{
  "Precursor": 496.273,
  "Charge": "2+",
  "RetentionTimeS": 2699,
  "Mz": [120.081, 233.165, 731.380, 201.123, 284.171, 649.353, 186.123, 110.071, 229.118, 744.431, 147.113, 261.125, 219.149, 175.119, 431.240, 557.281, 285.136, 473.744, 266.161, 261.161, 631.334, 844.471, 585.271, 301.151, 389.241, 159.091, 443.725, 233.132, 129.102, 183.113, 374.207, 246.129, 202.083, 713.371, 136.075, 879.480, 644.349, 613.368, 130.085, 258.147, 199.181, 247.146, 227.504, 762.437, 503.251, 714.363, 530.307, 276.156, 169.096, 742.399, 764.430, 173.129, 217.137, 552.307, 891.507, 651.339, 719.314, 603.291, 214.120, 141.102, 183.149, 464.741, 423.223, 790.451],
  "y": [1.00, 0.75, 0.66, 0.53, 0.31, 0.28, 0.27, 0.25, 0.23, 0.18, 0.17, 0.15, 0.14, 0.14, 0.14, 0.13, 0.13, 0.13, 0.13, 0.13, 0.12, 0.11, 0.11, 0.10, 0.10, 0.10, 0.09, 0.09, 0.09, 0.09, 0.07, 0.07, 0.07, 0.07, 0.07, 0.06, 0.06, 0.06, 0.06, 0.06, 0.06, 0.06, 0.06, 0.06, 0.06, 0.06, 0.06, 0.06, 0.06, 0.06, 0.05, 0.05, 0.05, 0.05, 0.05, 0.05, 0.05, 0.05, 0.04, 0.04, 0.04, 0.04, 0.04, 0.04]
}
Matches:
#1 FLSNVFHK	0.99
Chemical formula: C48H70N12O11
Calculated mass: 990.5287 Da
Backbone bonds with an ion: 7 of 7
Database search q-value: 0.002
From protein: Serpin B10 (SERPINB10, A5PJK0)
Position in protein: 332-339
Neutral mass: 990.531 Da
Matched peaks:
- 110.07: imm(H)
- 120.08: imm(F)
- 129.10: y1-H2O
- 130.09: y1-NH3
- 147.11: y1
- 173.13: internal-LS-CO
- 183.11: internal-LS-H2O
- 186.12: internal-NV-CO
- 201.12: internal-LS
- 202.08: internal-SN
- 214.12: internal-NV
- 219.15: internal-VF-CO
- 233.17: a2
- 247.15: internal-VF
- 261.16: b2
- 266.16: y2-H2O
- 284.17: y2
- 285.14: internal-FH
- 301.15: internal-SNV
- 423.22: b7++
- 431.24: y3
- 530.31: y4
- 644.35: y5
- 713.37: y6-H2O
- 714.36: y6-NH3
- 731.38: y6
- 844.47: y7

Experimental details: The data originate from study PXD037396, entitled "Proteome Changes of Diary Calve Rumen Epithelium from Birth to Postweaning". In terms of species, the sample is from Bos taurus. Peptides were generated by digestion with trypsin. Spectra were acquired by HCD fragmentation; the instrument was Q Exactive HF.